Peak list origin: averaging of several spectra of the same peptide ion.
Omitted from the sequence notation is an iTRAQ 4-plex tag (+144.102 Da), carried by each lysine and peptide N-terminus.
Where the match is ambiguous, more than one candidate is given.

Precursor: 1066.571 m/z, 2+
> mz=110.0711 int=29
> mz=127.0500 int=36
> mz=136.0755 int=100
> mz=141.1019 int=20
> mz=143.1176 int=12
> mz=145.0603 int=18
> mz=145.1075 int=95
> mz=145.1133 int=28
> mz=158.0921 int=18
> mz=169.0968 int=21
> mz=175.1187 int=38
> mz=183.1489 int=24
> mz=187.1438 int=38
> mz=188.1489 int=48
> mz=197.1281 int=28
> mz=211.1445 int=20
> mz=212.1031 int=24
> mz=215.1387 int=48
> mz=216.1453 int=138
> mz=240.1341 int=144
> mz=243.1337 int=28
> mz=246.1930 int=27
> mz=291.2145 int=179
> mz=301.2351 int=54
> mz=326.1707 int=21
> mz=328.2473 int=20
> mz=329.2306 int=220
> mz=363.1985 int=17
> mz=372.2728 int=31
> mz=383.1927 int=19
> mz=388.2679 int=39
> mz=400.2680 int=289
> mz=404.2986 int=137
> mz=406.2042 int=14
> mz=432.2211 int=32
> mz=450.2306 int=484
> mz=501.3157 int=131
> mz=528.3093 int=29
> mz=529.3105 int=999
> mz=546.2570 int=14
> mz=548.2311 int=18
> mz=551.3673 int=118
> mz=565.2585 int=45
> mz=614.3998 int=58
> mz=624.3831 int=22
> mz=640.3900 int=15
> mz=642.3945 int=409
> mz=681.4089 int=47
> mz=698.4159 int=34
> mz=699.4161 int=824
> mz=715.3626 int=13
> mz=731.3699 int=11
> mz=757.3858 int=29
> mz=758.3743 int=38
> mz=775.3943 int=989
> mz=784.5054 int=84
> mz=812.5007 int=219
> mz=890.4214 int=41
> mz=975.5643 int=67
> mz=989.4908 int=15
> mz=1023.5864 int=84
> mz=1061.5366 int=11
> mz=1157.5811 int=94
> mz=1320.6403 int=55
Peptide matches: {"AIAELGIYPAVDPLDSTSR": "confident, 99%"}
Bonds covered: 15 of 18
Fragment matches: 136.0755 = imm. Y | 141.1019 = internal PA-CO | 145.1075 = whole tag | 158.0921 = y1-NH3 | 169.0968 = internal PA | 175.1187 = y1 | 183.1489 = internal PL-CO | 188.1489 = a1 | 211.1445 = internal PL | 215.1387 = internal EL-CO | 216.1453 = b1 | 243.1337 = internal EL | 301.2351 = a2 | 326.1707 = internal DPL | 329.2306 = b2 | 363.1985 = y3 | 372.2728 = a3 | 383.1927 = internal PAVD | 400.2680 = b3 | 432.2211 = y4-H2O | 450.2306 = y4 | 501.3157 = a4 | 529.3105 = b4 | 548.2311 = y5-NH3 | 565.2585 = y5 | 614.3998 = a5 | 624.3831 = b5-H2O | 642.3945 = b5 | 681.4089 = b6-H2O | 699.4161 = b6 | 757.3858 = y7-H2O | 758.3743 = y7-NH3 | 775.3943 = y7 | 784.5054 = a7 | 812.5007 = b7 | 890.4214 = y8 | 975.5643 = b8 | 989.4908 = y9 | 1157.5811 = y11 | 1320.6403 = y12

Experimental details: The sample was sourced from Plasmodium falciparum. The fragmentation method was HCD.